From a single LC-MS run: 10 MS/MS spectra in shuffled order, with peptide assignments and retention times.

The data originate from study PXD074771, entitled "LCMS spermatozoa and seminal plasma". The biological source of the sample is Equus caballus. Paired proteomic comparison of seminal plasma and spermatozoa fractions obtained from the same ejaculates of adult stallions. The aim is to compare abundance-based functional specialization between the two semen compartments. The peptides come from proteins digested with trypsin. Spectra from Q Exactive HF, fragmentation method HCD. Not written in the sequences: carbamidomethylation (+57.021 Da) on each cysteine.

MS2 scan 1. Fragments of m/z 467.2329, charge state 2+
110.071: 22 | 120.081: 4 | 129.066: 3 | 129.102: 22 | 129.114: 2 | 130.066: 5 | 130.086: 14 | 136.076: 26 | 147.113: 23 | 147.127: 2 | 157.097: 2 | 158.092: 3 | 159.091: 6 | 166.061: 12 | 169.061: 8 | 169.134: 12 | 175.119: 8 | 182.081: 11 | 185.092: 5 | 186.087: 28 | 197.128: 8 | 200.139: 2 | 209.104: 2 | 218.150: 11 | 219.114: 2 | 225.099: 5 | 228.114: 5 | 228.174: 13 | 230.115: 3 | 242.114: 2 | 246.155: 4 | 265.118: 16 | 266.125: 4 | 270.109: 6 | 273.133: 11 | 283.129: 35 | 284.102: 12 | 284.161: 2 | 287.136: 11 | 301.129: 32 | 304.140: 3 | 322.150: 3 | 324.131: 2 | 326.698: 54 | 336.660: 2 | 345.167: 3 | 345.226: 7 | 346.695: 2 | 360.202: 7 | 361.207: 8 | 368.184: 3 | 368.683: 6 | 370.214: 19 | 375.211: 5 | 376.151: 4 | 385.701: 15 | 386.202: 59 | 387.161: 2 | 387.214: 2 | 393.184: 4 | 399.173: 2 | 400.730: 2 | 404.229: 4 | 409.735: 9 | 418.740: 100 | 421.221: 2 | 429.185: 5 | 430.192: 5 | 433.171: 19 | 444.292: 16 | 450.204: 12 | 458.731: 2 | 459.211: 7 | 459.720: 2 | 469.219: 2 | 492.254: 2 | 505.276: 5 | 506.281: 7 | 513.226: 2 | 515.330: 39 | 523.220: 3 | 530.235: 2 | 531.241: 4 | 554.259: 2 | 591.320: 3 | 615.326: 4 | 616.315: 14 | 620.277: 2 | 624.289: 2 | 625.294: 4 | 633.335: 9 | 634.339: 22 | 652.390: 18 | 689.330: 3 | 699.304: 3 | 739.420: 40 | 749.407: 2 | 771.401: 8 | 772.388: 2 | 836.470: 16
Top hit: YHQTWAK
Confidence in the match: 99%
Peak labels: 110.07 = H immonium; 129.10 = y1-H2O; 130.09 = y1-NH3; 136.08 = Y immonium; 147.11 = y1; 159.09 = W immonium; 200.14 = y2-H2O; 218.15 = y2; 273.13 = a2; 301.13 = b2; 385.70 = y6++; 404.23 = y3; 429.19 = b3; 505.28 = y4; 530.24 = b4; 615.33 = y5-H2O; 633.34 = y5
RT (min): 10.1

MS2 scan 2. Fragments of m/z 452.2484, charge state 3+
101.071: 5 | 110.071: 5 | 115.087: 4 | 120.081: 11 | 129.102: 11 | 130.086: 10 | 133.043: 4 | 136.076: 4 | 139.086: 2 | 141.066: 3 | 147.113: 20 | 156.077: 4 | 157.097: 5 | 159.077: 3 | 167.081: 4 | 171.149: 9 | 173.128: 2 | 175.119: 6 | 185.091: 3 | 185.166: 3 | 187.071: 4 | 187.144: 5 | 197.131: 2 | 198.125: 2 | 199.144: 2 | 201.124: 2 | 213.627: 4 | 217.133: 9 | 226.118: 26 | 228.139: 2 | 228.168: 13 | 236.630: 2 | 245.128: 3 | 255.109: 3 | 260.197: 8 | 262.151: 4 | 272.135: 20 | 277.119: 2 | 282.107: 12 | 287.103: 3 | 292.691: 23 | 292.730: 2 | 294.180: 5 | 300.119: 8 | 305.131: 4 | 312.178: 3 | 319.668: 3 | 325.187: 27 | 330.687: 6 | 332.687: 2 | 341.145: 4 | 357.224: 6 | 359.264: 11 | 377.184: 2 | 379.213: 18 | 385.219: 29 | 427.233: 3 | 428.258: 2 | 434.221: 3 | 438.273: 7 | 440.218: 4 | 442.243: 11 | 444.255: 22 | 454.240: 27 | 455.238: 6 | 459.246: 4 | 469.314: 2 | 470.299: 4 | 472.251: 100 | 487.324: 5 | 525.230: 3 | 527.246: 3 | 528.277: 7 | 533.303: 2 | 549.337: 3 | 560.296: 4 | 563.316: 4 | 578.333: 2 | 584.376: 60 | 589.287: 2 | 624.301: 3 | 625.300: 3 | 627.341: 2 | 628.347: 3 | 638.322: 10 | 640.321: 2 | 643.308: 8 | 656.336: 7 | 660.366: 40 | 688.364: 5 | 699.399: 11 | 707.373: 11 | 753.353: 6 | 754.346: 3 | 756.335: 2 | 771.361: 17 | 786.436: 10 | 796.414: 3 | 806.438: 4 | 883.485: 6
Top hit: RDLSPSDPQVLK
Confidence in the match: 99%
Peak labels: 101.07 = Q immonium; 129.10 = y1-H2O; 130.09 = y1-NH3; 147.11 = y1; 157.10 = internal SP-CO; 167.08 = internal SP-H2O; 173.13 = internal LS-CO; 185.09 = internal SP; 198.13 = internal PQ-CO; 201.12 = internal LS; 226.12 = internal PQ; 236.63 = b4++; 255.11 = b2-NH3; 260.20 = y2; 272.14 = b2; 282.11 = internal PSD-H2O; 292.69 = y5++; 300.12 = internal PSD; 319.67 = b6-H2O++; 325.19 = internal PQV; 341.15 = internal DPQ; 357.22 = a3; 359.26 = y3; 377.18 = b7-H2O++; 385.22 = b3; 438.27 = internal PQVL; 442.24 = y8++; 444.26 = a4; 454.24 = b4-H2O; 469.31 = y4-H2O; 470.30 = y4-NH3; 472.25 = b4; 487.32 = y4; 525.23 = internal PSDPQ; 533.30 = y10-H2O++; 584.38 = y5; 624.30 = internal PSDPQV; 638.32 = b6-H2O; 656.34 = b6; 699.40 = y6; 753.35 = b7-H2O; 771.36 = b7; 786.44 = y7; 883.49 = y8
RT (min): 22.0

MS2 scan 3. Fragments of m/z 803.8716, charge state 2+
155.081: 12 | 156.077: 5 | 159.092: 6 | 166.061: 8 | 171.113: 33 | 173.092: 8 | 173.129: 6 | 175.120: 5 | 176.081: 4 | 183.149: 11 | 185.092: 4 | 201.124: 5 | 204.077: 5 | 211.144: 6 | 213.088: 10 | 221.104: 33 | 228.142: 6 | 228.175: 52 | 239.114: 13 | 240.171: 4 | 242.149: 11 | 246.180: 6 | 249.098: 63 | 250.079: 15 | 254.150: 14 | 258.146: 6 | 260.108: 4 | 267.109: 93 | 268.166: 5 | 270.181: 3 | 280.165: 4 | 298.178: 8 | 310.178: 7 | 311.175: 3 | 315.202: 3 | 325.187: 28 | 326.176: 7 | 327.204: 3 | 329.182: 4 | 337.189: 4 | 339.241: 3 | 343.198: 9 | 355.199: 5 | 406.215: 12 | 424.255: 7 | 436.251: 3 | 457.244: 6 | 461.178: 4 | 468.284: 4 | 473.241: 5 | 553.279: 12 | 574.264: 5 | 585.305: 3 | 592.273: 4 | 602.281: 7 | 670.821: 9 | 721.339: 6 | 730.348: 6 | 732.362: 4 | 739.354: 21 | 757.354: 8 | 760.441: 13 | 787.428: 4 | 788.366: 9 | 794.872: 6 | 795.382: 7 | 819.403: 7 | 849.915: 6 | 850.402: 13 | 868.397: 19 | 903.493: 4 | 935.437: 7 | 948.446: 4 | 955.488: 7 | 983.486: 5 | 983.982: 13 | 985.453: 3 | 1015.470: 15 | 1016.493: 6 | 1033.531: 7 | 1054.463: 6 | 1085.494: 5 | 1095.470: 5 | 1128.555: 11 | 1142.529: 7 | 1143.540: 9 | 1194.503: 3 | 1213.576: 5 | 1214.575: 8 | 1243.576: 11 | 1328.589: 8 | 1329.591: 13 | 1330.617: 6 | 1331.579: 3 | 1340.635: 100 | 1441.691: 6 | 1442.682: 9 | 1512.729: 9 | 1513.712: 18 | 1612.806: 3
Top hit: EHPDLFEWFCVK
Confidence in the match: 99%
Peak labels: 159.09 = W immonium; 185.09 = internal PD-CO; 213.09 = internal PD; 239.11 = a2; 246.18 = y2; 249.10 = b2-H2O; 260.11 = internal CV; 267.11 = b2; 406.22 = y3; 461.18 = b4-H2O; 473.24 = internal PDLF; 553.28 = y4; 574.26 = b5-H2O; 592.27 = b5; 602.28 = internal PDLFE; 670.82 = y10++; 730.35 = y11-H2O++; 788.37 = internal PDLFEW; 794.87 = precursor-H2O++; 1015.47 = y7; 1054.46 = b8; 1128.56 = y8; 1243.58 = y9; 1340.64 = y10
Likely co-fragmented peptide: AVATVGPISVAIDAGHESFQFYK (3+), giving 171.11 = b2; 242.15 = b3; 310.18 = y2; 343.20 = b4; 457.24 = y3; 585.31 = y4; 819.40 = y6; 948.45 = y7; 1142.53 = y9; 1328.59 = y11
RT (min): 43.1

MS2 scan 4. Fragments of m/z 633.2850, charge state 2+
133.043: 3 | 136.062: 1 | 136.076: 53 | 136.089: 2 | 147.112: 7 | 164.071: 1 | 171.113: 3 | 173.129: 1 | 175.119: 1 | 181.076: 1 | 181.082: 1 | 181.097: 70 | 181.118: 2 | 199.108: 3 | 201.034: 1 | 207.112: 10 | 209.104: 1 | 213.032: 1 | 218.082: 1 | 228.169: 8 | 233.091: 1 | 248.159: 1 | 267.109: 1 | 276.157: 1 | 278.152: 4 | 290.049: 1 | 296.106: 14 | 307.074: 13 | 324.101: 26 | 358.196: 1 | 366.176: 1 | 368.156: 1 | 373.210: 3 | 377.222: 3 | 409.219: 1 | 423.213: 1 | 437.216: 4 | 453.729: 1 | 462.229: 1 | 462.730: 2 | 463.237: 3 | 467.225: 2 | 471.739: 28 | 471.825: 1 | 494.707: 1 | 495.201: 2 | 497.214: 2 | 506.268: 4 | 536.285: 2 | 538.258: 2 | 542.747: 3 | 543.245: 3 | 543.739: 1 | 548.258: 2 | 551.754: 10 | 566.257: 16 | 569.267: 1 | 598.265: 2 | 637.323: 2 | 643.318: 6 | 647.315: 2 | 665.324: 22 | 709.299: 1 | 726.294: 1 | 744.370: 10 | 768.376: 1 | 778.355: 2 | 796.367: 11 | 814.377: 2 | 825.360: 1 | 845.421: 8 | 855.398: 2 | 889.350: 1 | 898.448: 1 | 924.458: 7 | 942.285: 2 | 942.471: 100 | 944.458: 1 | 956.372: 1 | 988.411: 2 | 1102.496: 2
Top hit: YCPTTHEVMK
Confidence in the match: 99%
Peak labels: 133.04 = C(cam) immonium; 136.08 = Y immonium; 147.11 = y1; 171.11 = internal PT-CO; 181.10 = internal PT-H2O; 199.11 = internal PT; 267.11 = internal HE; 278.15 = y2; 296.11 = a2; 324.10 = b2; 366.18 = internal HEV; 368.16 = internal THE; 377.22 = y3; 423.21 = y7++; 437.22 = internal PTTH; 462.73 = y8-H2O++; 467.23 = internal THEV; 471.74 = y8++; 494.71 = b8++; 497.21 = internal HEVM; 506.27 = y4; 542.75 = y9-H2O++; 543.25 = y9-NH3++; 551.75 = y9++; 566.26 = internal PTTHE; 643.32 = y5; 665.32 = internal PTTHEV; 744.37 = y6; 845.42 = y7; 889.35 = b7; 924.46 = y8-H2O; 942.47 = y8; 988.41 = b8; 1102.50 = y9
RT (min): 15.4

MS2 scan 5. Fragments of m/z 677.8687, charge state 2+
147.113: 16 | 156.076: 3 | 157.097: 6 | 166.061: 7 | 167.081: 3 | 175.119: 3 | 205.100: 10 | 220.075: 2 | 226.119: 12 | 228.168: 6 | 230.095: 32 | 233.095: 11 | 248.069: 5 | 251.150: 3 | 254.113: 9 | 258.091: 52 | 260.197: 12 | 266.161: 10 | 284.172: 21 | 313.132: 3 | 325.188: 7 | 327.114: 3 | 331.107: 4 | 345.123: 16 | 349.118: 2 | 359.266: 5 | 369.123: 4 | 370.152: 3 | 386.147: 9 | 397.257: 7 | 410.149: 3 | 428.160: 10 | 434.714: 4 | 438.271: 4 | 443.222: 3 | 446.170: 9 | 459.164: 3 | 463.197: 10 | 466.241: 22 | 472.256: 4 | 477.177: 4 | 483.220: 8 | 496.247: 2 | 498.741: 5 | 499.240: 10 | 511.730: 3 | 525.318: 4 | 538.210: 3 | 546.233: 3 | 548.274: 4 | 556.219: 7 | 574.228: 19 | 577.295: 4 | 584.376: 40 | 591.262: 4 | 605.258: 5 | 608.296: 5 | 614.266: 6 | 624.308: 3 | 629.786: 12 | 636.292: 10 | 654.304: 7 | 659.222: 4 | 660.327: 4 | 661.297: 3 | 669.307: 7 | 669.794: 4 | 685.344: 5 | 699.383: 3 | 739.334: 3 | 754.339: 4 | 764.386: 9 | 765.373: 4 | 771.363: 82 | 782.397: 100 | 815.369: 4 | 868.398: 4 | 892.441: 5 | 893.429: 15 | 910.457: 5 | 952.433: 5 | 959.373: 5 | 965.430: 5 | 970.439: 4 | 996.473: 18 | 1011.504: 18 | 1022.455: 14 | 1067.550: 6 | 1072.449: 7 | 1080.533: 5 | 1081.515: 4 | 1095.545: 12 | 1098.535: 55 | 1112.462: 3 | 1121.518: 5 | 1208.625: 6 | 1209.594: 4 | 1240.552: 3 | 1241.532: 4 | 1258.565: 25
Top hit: RDLSPSDPQVLK
Confidence in the match: 99%
Peak labels: 147.11 = y1; 260.20 = y2; 325.19 = internal PQV; 359.27 = y3; 434.71 = b8++; 438.27 = internal PQVL; 472.26 = b4; 498.74 = b9++; 548.27 = b10++; 584.38 = y5; 754.34 = b7-NH3; 771.36 = b7; 996.47 = b9; 1067.55 = a10; 1095.55 = b10; 1208.63 = b11
RT (min): 22.0

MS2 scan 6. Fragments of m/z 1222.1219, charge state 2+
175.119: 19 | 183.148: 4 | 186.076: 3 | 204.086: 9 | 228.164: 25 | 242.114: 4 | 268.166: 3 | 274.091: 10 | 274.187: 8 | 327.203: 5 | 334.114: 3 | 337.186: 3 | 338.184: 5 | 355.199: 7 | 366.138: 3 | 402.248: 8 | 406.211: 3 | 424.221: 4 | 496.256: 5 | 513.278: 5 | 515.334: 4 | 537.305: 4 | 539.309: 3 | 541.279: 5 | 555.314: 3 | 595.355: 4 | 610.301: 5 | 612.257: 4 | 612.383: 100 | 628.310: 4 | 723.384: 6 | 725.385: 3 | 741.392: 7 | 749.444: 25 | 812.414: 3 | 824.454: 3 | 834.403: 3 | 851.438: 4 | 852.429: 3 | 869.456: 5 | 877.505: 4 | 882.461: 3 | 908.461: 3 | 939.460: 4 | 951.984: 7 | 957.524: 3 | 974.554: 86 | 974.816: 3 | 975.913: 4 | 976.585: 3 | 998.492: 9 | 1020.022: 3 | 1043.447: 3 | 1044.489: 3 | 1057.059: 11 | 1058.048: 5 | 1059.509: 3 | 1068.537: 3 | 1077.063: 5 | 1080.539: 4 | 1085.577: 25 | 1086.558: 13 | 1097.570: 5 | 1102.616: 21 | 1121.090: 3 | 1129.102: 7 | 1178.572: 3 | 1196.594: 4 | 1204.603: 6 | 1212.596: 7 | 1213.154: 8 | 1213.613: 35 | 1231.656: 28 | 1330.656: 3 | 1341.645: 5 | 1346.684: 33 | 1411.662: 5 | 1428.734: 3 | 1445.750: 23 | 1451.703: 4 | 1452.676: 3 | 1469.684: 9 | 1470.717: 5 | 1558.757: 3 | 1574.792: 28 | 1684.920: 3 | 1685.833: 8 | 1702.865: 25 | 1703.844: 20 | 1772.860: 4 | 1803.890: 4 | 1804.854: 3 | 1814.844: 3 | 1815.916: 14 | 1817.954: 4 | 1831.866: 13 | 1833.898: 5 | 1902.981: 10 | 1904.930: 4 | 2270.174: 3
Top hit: WSGPLSLQEVDEQPQHPLQVR
Confidence in the match: 99%
Peak labels: 175.12 = y1; 242.11 = internal SGP; 268.17 = internal GPL; 274.19 = y2; 355.20 = internal SGPL; 402.25 = y3; 515.33 = y4; 541.28 = b5; 595.36 = y5-NH3; 610.30 = b6-H2O; 612.38 = y5; 628.31 = b6; 723.38 = y12++; 741.39 = b7; 749.44 = y6; 851.44 = b8-H2O; 852.43 = b8-NH3; 869.46 = b8; 877.51 = y7; 908.46 = y15++; 951.98 = y16++; 957.52 = y8-NH3; 974.55 = y8; 998.49 = b9; 1057.06 = y18++; 1077.06 = y19-NH3++; 1080.54 = b10-NH3; 1085.58 = y19++; 1097.57 = b10; 1102.62 = y9; 1129.10 = y20++; 1212.60 = b11; 1213.61 = precursor-NH3++; 1231.66 = y10; 1341.65 = b12; 1346.68 = y11; 1428.73 = y12-NH3; 1445.75 = y12; 1451.70 = b13-H2O; 1452.68 = b13-NH3; 1469.68 = b13; 1574.79 = y13; 1685.83 = y14-NH3; 1702.87 = y14; 1814.84 = b16-NH3; 1815.92 = y15; 1831.87 = b16; 1902.98 = y16
RT (min): 37.1

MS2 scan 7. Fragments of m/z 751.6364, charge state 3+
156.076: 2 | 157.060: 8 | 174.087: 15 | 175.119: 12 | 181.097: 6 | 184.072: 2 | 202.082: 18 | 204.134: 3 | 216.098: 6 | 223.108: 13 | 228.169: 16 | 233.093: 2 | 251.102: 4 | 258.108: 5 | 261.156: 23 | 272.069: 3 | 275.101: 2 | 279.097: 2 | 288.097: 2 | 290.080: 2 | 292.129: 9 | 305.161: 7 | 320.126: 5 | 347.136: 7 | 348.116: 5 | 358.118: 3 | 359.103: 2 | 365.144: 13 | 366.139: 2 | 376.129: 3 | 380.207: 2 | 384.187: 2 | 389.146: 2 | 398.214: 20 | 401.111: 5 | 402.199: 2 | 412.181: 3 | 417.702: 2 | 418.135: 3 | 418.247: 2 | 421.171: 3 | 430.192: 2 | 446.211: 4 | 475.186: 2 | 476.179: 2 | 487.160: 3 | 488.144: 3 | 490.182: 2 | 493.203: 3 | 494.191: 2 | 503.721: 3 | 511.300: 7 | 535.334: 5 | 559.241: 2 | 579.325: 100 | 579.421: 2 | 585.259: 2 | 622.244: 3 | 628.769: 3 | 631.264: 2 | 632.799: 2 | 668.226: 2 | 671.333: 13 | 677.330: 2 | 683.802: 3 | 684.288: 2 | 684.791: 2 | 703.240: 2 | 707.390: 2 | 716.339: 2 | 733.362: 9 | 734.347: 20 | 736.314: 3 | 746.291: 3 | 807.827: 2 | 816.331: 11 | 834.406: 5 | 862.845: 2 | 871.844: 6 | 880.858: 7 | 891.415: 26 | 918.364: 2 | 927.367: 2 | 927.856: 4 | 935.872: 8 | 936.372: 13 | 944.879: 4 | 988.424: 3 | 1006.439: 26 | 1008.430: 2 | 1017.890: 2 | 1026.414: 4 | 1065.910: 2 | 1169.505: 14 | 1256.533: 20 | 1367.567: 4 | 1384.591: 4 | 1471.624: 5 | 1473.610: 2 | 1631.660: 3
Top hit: NSYQECSQSYDGYCLHGGK
Confidence in the match: 99%
Peak labels: 174.09 = a2; 184.07 = b2-H2O; 202.08 = b2; 204.13 = y2; 216.10 = internal SQ; 223.11 = internal SY-CO; 233.09 = internal SY-H2O; 251.10 = internal SY; 258.11 = internal QE; 261.16 = y3; 272.07 = internal EC-H2O; 279.10 = internal YD; 290.08 = internal EC; 292.13 = internal YQ; 347.14 = b3-H2O; 348.12 = b3-NH3; 358.12 = internal CSQ-H2O; 365.14 = b3; 376.13 = internal CSQ; 380.21 = y4-H2O; 398.21 = y4; 417.70 = y7++; 418.14 = internal QEC; 421.17 = internal YQE; 446.21 = y8++; 475.19 = b4-H2O; 476.18 = b4-NH3; 493.20 = b4; 494.19 = internal QSYD; 503.72 = y9++; 511.30 = y5; 585.26 = y10++; 622.24 = b5; 628.77 = y11++; 671.33 = y6; 683.80 = y12-H2O++; 684.29 = y12-NH3++; 684.79 = y12-NH3++ isotope; 736.31 = y13++; 807.83 = y14-NH3++; 816.33 = y14++; 871.84 = y15-H2O++; 880.86 = y15++; 891.42 = y8; 935.87 = y16-H2O++; 936.37 = y16-NH3++; 944.88 = y16++; 988.42 = y9-H2O; 1006.44 = y9; 1017.89 = y17-NH3++; 1026.41 = y17++; 1169.51 = y10; 1256.53 = y11; 1367.57 = y12-NH3; 1384.59 = y12; 1471.62 = y13; 1631.66 = y14
RT (min): 25.0

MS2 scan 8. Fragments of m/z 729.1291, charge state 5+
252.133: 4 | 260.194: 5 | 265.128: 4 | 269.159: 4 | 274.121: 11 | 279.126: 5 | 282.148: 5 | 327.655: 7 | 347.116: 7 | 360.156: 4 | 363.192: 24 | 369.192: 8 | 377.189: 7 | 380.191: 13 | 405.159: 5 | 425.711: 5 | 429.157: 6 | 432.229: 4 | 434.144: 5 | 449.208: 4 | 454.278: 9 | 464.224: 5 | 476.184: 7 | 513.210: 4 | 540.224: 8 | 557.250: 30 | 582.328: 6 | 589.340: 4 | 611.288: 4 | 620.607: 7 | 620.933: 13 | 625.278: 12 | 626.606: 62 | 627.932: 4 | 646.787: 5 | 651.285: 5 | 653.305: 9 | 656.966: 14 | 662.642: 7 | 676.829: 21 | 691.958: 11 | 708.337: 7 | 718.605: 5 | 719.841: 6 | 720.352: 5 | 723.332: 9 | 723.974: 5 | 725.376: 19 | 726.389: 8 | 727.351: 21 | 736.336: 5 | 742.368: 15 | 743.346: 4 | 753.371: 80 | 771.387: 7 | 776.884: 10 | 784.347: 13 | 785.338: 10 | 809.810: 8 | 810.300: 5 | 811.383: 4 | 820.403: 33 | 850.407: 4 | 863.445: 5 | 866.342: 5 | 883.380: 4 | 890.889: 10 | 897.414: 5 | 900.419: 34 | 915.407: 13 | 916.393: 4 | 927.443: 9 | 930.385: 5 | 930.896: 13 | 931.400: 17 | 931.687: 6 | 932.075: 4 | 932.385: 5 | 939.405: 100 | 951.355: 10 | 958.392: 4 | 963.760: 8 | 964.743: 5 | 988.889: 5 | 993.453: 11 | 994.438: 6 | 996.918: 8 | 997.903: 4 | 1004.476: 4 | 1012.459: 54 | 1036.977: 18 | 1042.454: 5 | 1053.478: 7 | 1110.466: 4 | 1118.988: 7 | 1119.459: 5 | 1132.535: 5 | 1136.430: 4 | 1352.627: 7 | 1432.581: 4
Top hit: KPGNCPVPPGQCLMLDPPNHCETDGQCQGHLK
Confidence in the match: 99%
Peak labels: 252.13 = internal PPG; 260.19 = y2; 274.12 = internal CL; 279.13 = b5++; 327.66 = b6++; 360.16 = internal MLD; 377.19 = b7++; 380.19 = b4-NH3; 405.16 = internal CLM; 425.71 = b8++; 429.16 = internal PGNC; 454.28 = y4; 464.22 = y8++; 540.22 = b5-NH3; 557.25 = b5; 582.33 = y5; 625.28 = internal PGNCPV; 626.61 = y16+++; 646.79 = b12++; 653.31 = internal PPGQCL; 725.38 = a7; 736.34 = b7-NH3; 742.37 = y6; 753.37 = b7; 785.34 = y13++; 850.41 = b8; 890.89 = y15++; 927.44 = y8; 930.39 = y16-H2O++; 930.90 = y16-NH3++; 931.40 = y24+++; 939.41 = y16++; 963.76 = y25+++; 996.92 = y17++; 1036.98 = b19++; 1042.45 = y9; 1053.48 = y18++; 1110.47 = y19-NH3++; 1118.99 = y19++; 1132.54 = b11; 1432.58 = y12
RT (min): 27.2

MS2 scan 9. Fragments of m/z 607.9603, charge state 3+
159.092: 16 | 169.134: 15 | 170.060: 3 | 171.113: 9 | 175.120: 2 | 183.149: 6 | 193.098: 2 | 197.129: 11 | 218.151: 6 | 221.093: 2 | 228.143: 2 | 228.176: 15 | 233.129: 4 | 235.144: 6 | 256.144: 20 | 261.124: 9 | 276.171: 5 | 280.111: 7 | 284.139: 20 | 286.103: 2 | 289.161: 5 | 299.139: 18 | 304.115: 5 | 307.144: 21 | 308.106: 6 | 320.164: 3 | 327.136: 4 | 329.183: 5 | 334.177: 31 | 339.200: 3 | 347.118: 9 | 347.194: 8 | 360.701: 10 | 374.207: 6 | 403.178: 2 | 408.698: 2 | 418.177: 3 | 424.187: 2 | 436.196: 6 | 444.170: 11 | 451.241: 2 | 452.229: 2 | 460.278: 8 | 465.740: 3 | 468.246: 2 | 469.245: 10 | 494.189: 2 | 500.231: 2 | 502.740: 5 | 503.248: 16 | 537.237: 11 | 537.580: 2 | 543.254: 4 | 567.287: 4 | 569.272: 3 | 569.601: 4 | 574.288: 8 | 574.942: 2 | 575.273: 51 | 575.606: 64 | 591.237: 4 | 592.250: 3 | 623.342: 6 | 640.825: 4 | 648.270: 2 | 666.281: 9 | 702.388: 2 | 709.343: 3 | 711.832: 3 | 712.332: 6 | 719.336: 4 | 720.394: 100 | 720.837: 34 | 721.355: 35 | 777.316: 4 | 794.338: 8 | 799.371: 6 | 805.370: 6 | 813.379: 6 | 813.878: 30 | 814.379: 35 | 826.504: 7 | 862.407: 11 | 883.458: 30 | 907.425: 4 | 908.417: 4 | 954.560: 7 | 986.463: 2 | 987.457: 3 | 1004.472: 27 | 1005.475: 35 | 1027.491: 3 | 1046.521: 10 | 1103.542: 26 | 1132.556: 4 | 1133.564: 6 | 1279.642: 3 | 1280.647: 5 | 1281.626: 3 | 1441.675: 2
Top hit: VPWCFKPLQETECK
Confidence in the match: 99%
Peak labels: 159.09 = W immonium; 169.13 = a2; 197.13 = b2; 307.14 = y2; 418.18 = y3-H2O; 502.74 = y8++; 537.24 = y4; 574.94 = y13+++; 648.27 = y5-H2O; 666.28 = y5; 711.83 = y11-NH3++; 777.32 = y6-NH3; 794.34 = y6; 813.38 = y12++; 907.43 = y7; 986.46 = y8-H2O; 987.46 = y8-NH3; 1004.47 = y8; 1132.56 = y9; 1279.64 = y10
RT (min): 33.6

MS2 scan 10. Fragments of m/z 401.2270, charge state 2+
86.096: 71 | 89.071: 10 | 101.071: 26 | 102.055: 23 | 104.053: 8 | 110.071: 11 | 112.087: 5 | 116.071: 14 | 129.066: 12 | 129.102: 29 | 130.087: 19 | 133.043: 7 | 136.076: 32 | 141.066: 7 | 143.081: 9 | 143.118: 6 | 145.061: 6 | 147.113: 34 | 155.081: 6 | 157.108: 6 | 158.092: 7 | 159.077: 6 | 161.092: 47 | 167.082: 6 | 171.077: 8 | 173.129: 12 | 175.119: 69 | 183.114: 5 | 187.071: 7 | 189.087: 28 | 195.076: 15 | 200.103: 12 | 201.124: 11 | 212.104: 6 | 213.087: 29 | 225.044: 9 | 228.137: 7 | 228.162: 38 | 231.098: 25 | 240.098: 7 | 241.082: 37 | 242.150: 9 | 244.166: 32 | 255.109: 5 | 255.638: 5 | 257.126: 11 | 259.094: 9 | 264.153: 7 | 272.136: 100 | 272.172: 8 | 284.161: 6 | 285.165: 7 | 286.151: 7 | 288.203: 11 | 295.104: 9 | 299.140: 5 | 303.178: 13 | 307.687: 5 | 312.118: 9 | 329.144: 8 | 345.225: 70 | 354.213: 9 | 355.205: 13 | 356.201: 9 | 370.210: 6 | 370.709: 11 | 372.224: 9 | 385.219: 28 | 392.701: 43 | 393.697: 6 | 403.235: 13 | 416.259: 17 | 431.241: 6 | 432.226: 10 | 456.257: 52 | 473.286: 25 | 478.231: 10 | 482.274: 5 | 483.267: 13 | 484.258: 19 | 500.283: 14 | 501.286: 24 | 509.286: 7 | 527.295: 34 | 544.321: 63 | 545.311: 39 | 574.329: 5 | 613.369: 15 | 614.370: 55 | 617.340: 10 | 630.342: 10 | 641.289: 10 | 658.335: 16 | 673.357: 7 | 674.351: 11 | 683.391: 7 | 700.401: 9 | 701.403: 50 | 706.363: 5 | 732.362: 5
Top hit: TSLQQPK
Confidence in the match: 99%
Peak labels: 86.10 = L/I immonium; 101.07 = Q immonium; 129.10 = y1-H2O; 130.09 = y1-NH3; 147.11 = y1; 161.09 = a2; 171.08 = b2-H2O; 189.09 = b2; 244.17 = y2; 284.16 = b3-H2O; 354.21 = y3-H2O; 372.22 = y3; 482.27 = y4-H2O; 500.28 = y4; 613.37 = y5; 700.40 = y6
RT (min): 9.7